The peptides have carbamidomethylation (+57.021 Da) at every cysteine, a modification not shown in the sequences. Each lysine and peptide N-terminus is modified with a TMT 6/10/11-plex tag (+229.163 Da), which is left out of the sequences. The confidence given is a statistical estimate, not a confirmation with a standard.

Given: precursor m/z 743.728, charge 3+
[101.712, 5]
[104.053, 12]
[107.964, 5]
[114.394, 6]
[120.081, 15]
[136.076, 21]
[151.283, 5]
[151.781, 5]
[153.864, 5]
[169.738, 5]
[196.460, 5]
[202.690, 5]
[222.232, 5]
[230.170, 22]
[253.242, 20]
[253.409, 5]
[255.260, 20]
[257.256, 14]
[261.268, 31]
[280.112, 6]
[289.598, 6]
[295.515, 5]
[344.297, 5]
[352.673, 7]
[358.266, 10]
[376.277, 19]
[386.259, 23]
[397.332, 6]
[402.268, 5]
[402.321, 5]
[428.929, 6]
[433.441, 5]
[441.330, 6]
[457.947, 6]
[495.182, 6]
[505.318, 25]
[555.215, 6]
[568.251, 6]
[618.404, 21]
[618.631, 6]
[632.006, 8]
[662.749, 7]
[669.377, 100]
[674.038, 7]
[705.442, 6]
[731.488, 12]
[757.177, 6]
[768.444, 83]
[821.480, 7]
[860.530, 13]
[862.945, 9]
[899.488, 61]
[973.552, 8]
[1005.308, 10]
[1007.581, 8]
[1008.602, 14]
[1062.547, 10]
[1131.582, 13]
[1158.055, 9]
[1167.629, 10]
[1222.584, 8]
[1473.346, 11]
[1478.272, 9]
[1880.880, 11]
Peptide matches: {"GVPADVMYCFELLEK": 0.99}
Modified residues: only the fixed ones
Elemental formula: C96[13C]8H163N19[15N]2O28S2
Calculated monoisotopic mass: 2228.1627 Da
Matched intensity: 55%
Bonds covered: 11 of 14
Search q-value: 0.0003
Protein match: alanine transaminase (MGAL_10B083291, A0A8B6CBI6)
Position in protein: 445-459
Taxon: Mytilus galloprovincialis
Observed mass: 2228.162 Da
Order taken from the database: G1-V2, P3-D5
Annotation: 669.377 = b5; 768.444 = b6; 899.488 = b7; 505.318 = y2; 386.259 = b2; 230.170 = cleaved tag; 136.076 = imm(Y); 618.404 = y3; 376.277 = y1; 120.081 = imm(F); 860.530 = y5; 731.488 = y4; 104.053 = imm(M); 1062.547 = b8; 1167.629 = y7; 358.266 = a2; 1222.584 = b9

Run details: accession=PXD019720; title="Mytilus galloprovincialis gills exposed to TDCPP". The sample was sourced from Mytilus galloprovincialis. Sample details: run type: fraction series; material: gills; mixed conditions: control, solvent control (acetone) and TDCPP 10 µg/L at 7 and 28 days; extract: high pH reversed-phase peptide fraction; fraction: fraction 5. The peptides result from digestion with trypsin. The experiment used LTQ Orbitrap Elite as its mass spectrometer.